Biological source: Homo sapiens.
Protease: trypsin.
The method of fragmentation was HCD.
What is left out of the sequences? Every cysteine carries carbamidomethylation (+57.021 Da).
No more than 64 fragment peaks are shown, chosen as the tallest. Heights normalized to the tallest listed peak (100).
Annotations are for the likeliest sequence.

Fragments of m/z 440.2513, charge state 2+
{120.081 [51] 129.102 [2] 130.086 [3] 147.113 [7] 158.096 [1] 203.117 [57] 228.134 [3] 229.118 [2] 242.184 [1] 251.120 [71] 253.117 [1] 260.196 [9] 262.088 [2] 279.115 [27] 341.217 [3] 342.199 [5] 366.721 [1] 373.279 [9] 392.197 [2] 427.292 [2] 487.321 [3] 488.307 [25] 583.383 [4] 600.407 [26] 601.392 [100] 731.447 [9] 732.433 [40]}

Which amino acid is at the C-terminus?
Lysine [K].

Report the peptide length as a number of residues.
Number of residues: 7.

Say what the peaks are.
y1 at 147.11 | y2 at 260.20 | y3 at 373.28 | y4 at 488.31 | y5 at 601.39 | y6 at 732.43 | y6++ at 366.72 | b2 at 279.12 | b3 at 392.20 | y1-H2O at 129.10 | y1-NH3 at 130.09 | y2-H2O at 242.18 | a2 at 251.12 | internal IN(+0.98) at 229.12 | internal IN(+0.98)L at 342.20 | F immonium at 120.08

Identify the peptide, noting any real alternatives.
{"FMIN(+0.98)LLK": "99%"}